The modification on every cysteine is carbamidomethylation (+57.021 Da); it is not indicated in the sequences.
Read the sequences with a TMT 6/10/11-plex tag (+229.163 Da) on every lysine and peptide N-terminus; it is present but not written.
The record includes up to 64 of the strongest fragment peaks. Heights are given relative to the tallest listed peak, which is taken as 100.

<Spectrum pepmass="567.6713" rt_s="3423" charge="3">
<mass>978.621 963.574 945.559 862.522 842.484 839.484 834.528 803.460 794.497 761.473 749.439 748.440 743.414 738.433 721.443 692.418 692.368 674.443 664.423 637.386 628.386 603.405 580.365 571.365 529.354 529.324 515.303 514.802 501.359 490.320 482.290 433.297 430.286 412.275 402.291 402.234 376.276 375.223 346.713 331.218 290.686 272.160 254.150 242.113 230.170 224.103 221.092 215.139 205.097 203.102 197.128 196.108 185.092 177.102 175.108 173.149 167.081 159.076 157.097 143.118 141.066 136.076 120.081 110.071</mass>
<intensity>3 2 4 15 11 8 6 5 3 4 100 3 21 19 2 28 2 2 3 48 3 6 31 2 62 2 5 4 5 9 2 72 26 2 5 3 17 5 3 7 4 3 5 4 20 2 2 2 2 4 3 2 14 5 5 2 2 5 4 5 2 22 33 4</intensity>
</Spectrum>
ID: TVVYGITTGFGK
Assignment confidence: 0.99
Modified residues: only the fixed ones; Formula: C74[13C]8H131N15[15N]2O21; Theoretical neutral mass: 1699.9915 Da; Cleavages seen: 11 of 11; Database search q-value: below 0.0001; Protein's organism: Mus musculus; Neutral mass: 1699.992 Da; Residues whose order the peaks leave open: none
Labelled peaks: F immonium = 120.081 | Y immonium = 136.076 | int. TG-H2O = 141.066 | int. TG = 159.076 | int. TT-CO = 175.108 | int. GF-CO = 177.102 | int. TT-H2O = 185.092 | int. IT-H2O = 197.128 | int. TT = 203.102 | int. GF = 205.097 | int. IT = 215.139 | int. YG = 221.092 | tag ion = 230.170 | int. GIT-H2O = 254.150 | int. GIT = 272.160 | y3++ = 290.686 | b1 = 331.218 | y1 = 376.276 | a2 = 402.291 | b2-H2O = 412.275 | b2 = 430.286 | y2 = 433.297 | a3 = 501.359 | b3 = 529.354 | y3 = 580.365 | y4 = 637.386 | a4 = 664.423 | b4 = 692.418 | a5 = 721.443 | y5 = 738.433 | b5 = 749.439 | a6 = 834.528 | y6 = 839.484 | b6 = 862.522 | b7-H2O = 945.559 | b7 = 963.574

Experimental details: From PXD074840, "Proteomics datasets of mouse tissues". This one is from Mus musculus. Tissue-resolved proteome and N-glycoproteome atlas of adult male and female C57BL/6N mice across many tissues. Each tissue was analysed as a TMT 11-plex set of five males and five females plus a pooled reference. Cleavage enzyme: trypsin. The fragmentation method was HCD, and the measurements were made on Orbitrap Exploris 240.